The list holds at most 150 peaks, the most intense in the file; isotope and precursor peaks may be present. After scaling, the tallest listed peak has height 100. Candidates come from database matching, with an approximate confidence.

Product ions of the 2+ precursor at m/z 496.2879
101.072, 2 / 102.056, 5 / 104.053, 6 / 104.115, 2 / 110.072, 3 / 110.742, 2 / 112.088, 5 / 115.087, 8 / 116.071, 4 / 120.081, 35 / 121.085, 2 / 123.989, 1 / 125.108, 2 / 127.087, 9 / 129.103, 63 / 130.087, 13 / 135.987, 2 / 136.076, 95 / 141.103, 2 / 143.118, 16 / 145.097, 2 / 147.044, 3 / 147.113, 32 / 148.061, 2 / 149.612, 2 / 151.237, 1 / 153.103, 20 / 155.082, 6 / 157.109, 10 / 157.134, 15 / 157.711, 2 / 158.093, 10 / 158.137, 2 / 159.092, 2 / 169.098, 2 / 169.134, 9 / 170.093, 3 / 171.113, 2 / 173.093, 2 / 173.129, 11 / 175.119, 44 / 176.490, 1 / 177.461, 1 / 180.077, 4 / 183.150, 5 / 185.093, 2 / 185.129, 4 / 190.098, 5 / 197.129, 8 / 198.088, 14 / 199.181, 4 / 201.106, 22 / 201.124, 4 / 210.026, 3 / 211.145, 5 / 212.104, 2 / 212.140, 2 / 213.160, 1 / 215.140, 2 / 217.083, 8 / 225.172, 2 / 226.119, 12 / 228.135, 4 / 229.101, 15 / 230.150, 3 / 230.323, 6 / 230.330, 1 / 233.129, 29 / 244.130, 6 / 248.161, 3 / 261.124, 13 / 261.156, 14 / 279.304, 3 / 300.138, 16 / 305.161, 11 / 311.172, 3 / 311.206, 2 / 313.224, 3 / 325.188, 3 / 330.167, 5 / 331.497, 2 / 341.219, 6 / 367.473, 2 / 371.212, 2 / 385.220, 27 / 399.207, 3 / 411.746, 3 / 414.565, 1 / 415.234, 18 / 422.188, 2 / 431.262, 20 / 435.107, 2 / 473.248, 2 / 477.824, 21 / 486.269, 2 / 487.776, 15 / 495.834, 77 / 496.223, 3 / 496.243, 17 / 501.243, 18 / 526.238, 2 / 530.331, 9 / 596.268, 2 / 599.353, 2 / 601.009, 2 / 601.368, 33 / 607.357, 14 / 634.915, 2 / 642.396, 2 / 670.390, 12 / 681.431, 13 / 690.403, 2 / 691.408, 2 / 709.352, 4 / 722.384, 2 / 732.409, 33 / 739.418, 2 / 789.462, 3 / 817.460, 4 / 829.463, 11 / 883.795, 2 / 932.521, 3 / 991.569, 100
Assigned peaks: y1 175.12, y5 607.36, y6 722.38, b3 385.22, b4 486.27, b5 599.35, b6 670.39, b7 817.46, y1-H2O 157.11, y1-NH3 158.09, y2-NH3 305.16, a6 642.40, a7 789.46, prec-NH3 2+ 487.78, prec 991.57, imm. R-NH3 112.09, imm. F 120.08, imm. F 13C 121.09
Putative peptide: RLDTLAFR (prob. 99%)
Mods: none; Calculated mass: 990.5611 Da; Mass error: +0.2 ppm; Backbone bonds with an ion: 6 of 7; Protein: Round spermatid basic protein 1-like (Rsbn1l, D3Z0K6); Protein's organism: Mus musculus; Precursor neutral mass: 990.561 Da

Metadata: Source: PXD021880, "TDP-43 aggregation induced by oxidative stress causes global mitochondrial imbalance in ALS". organism=Mus musculus. Proteins were cut into peptides with trypsin. The data come from Q Exactive HF. Fragments with a clear isotope pattern were recalculated as singly charged ions.